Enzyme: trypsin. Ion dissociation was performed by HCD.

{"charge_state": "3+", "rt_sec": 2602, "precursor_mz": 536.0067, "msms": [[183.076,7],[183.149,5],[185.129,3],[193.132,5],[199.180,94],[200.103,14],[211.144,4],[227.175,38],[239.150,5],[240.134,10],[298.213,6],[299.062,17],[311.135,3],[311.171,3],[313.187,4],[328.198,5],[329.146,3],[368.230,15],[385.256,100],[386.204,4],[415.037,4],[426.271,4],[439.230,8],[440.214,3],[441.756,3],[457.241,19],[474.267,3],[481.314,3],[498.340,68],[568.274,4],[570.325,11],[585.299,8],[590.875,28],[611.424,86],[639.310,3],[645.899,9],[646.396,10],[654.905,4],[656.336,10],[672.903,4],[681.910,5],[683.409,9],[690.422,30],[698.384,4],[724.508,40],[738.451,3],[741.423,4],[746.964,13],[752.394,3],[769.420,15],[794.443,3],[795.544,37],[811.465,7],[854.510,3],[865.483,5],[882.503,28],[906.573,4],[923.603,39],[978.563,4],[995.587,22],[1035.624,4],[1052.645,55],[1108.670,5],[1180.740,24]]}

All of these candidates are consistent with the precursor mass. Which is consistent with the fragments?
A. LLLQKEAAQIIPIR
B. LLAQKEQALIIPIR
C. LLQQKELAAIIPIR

B: LLAQKEQALIIPIR.

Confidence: secure, 99%
Assignments: 385.256 y3 | 199.180 a2 | 611.424 y5 | 498.340 y4 | 1052.645 y9 | 724.508 y6 | 923.603 y8 | 227.175 b2 | 795.544 y7 | 690.422 y12^2+ | 590.875 y10^2+ | 882.503 b8 | 1180.740 y10 | 995.587 b9 | 457.241 int(AQKE) | 368.230 y3-17 | 200.103 int(AQ) | 746.964 y13^2+ | 646.396 y11-17^2+ | 645.899 y11-18^2+ | 683.409 b6 | 811.465 b7 | 298.213 b3 | 328.198 int(AQK) | 1108.670 b10 | 193.132 y3^2+ | 865.483 b8-17 | 183.149 int(IP-28) | 681.910 y12-17^2+ | 654.905 y11^2+ | 313.187 int(LAQ) | 978.563 b9-17 | 1035.624 y9-17 | 211.144 int(IP) | 426.271 b4 | 386.204 int(QKE) | 906.573 y8-17 | 311.135 int(EQA-18) | 481.314 y4-17 | 185.129 int(LA) | 441.756 b8^2+ | 329.146 int(EQA) | 854.510 a8 | 738.451 y13-17^2+ | 794.443 b7-17